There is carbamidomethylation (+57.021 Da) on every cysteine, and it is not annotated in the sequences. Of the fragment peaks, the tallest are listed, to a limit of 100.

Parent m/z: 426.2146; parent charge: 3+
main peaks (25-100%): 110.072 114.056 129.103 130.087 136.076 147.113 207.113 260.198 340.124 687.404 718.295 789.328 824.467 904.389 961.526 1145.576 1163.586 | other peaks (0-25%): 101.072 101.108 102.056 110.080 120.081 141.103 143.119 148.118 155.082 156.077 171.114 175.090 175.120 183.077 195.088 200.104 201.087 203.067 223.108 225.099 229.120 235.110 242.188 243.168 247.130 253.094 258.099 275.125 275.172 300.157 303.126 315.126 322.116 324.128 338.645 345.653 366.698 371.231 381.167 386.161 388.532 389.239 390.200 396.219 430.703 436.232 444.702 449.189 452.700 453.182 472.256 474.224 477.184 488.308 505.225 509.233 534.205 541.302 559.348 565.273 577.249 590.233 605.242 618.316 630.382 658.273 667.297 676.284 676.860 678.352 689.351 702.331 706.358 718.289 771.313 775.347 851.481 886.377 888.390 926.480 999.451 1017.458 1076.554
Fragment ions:
| m/z | ion |
|---|---|
| 147.113 | y1 +K |
| 260.198 | y2 +L |
| 389.239 | y3 +E |
| 488.308 | y4 +V |
| 559.348 | y5 +A |
| 630.382 | y6 +A |
| 687.404 | y7 +G |
| 824.467 | y8 +H |
| 961.526 | y9 +H |
| 1076.554 | y10 +D |
| 1163.586 | y11 +S |
| 388.532 | y11+++ |
| 114.056 | b1 +(+42.01)-A |
| 201.087 | b2 +S |
| 590.233 | b5 +DHH |
| 324.128 | b6++ +G |
| 718.289 | b7 +A |
| 789.328 | b8 +A |
| 888.390 | b9 +V |
| 444.702 | b9++ |
| 509.233 | b10++ +E |
| 129.103 | y1-H2O |
| 130.087 | y1-NH3 |
| 242.188 | y2-H2O |
| 243.168 | y2-NH3 |
| 371.231 | y3-H2O |
| 472.256 | y9-H2O++ |
| 1145.576 | y11-H2O |
| 183.077 | b2-H2O |
| 315.126 | b6-H2O++ |
| 771.313 | b8-H2O |
| 386.161 | b8-H2O++ |
| 143.119 | int AV-CO |
| 171.114 | int AV |
| 195.088 | int HG |
| 200.104 | int GAA |
| 203.067 | int SD |
| 225.099 | int DH-CO |
| 229.120 | int VE |
| 247.130 | int HH-CO |
| 253.094 | int DH |
| 275.125 | int HH |
| 300.157 | int AVE |
| 322.116 | int SDH-H2O |
| 340.124 | int SDH |
| 477.184 | int SDHH |
| 101.108 | immonium K |
| 102.056 | immonium E |
| 110.072 | immonium H |
| 148.118 | y1 M+1 |
Sequences that fit:
* (+42.01)-ASDHHGAAVELK, confident, 99%
Molecular formula: C54H85N17O19
Monoisotopic mass: 1275.6208 Da
Error: +0.9 ppm
Intensity explained: 69%
Bond coverage: 11 of 11
Protein match: Glucose-6-phosphate 1-dehydrogenase (SMACR_04606, A0A8S8ZYY3)

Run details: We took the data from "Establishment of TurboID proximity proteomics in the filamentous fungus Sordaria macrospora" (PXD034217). The specimen is from Sordaria macrospora. Experimental condition: material: mycelium; medium: Sordaria Westergaard's medium with 50 nM biotin and 40 mg/L arginine; time: 4 days growth; treatment: biotin boost 10 µM, 30 min; extract: biotin affinity purification (Strep-Tactin). Proteins were digested with trypsin. Tandem mass spectra were obtained on Q Exactive HF. Charge deconvolution was applied to those fragments whose charge was readable.